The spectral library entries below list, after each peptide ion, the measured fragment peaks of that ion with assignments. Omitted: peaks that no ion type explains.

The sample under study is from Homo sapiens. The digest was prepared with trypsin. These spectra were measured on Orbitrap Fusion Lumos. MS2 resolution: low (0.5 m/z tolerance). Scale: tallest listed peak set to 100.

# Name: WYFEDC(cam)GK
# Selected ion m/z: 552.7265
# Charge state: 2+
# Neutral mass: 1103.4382
MZ  relative abundance  annotation
204.18  8  y2
322.20  42  a2
332.20  9  b2-H2O
350.20  29  b2
351.06  5  b2 M+1
364.15  26  y3
479.31  26  y4 or b3-H2O
590.21  12  y5-H2O
608.21  28  y5
609.16  4  y5 M+1
738.29  5  y6-NH3
755.18  100  y6
918.23  52  y7
919.11  7  y7 M+1
$$$$
Match probability: 0.99

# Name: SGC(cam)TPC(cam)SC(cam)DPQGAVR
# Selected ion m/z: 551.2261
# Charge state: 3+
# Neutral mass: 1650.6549
MZ  relative abundance  annotation
305.11  13  b3
314.23  46  y6^2+
345.08  12  y3
402.19  44  y4
504.11  14  b9-H2O^2+
513.08  11  b9^2+ or y5-NH3
530.12  35  y5
545.48  26  p-H2O^3+
627.26  100  y6
628.28  29  y6 M+1
663.16  13  b6
742.23  16  y7
989.46  19  y9
$$$$
Match probability: 0.99